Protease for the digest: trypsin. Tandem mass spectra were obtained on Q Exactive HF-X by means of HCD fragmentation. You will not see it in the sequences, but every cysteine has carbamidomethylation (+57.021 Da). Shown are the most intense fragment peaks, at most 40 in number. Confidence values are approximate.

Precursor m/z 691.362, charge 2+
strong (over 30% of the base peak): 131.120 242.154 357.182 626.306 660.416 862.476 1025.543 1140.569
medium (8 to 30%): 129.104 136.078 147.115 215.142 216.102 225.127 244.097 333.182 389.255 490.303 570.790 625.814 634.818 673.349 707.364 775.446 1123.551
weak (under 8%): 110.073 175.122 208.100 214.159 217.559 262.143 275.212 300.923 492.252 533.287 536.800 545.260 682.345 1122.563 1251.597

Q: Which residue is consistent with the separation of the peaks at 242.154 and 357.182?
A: The gap amounts to 115.028; the matching residue is aspartate (D) at residue mass 115.027.

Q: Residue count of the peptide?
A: A total of 12 residues.

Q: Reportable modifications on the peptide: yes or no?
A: Modifications to report: none.

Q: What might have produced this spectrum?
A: IQDYSDGLTNKK
Chance of being right: 99%

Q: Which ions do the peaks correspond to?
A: y1+ +K 147.12; y2+ +K 275.21; y3+ +N 389.26; y4+ +T 490.30; y6+ +GL 660.42; y7+ +D 775.45; y8+ +S 862.48; y9+ +Y 1025.54; y10+ +D 1140.57; y10++ 570.79; y11++ +Q 634.82; b2+ +IQ 242.15; b3+ +D 357.18; y1-H2O+ 129.10; y10-H2O+ 1122.56; y10-NH3+ 1123.55; y11-NH3+ 1251.60; y11-H2O++ 625.81; y11-NH3++ 626.31; b2-NH3+ 225.13; a2+ 214.16; int(LT) 215.14; int(TN) 216.10; int(QD) 244.10; Imm-Y 136.08

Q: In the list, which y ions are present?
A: y1, y2, y3, y4, y6, y7, y8, y9, y10 and y11.

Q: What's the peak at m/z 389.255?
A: m/z 389.255 is labelled y3+, which refers to the last 3 residues (NKK), charge 1+.

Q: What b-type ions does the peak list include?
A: b2 and b3.

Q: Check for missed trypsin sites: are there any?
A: The sequence shows 1: after K11.